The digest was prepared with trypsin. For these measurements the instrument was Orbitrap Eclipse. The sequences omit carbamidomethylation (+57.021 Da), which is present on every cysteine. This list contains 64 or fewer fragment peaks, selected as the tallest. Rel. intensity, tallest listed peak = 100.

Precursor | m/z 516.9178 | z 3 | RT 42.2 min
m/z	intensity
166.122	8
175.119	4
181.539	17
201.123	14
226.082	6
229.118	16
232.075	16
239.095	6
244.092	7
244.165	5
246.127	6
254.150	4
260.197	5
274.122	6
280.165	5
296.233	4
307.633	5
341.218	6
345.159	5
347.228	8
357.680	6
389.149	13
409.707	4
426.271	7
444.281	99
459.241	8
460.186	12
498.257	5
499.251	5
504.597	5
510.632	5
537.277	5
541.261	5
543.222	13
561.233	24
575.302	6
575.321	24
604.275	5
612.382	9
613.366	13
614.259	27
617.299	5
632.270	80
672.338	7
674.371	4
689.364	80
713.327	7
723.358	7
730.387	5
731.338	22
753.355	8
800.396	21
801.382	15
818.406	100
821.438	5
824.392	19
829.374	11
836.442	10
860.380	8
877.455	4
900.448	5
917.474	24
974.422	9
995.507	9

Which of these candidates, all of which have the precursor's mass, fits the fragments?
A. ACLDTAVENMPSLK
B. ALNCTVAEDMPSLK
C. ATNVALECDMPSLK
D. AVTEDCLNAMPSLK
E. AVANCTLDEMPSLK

Best fit: A

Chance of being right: 99%
Peak labels: 201.123 [int SL] | 226.082 [int EN-H2O] | 229.118 [int LD] | 232.075 [b2] | 244.092 [int EN] | 246.127 [int CL-CO] | 260.197 [y2] | 274.122 [int CL] | 345.159 [b3] | 347.228 [y3] | 389.149 [int CLD] | 409.707 [y7^2] | 426.271 [y4-H2O] | 444.281 [y4] | 459.241 [y8^2] | 460.186 [b4] | 543.222 [b5-H2O] | 561.233 [b5] | 575.321 [y5] | 604.275 [a6] | 614.259 [b6-H2O] | 632.270 [b6] | 672.338 [y6-NH3] | 689.364 [y6] | 713.327 [b7-H2O] | 731.338 [b7] | 800.396 [y7-H2O] | 801.382 [y7-NH3] | 818.406 [y7] | 860.380 [b8] | 900.448 [y8-NH3] | 917.474 [y8] | 974.422 [b9]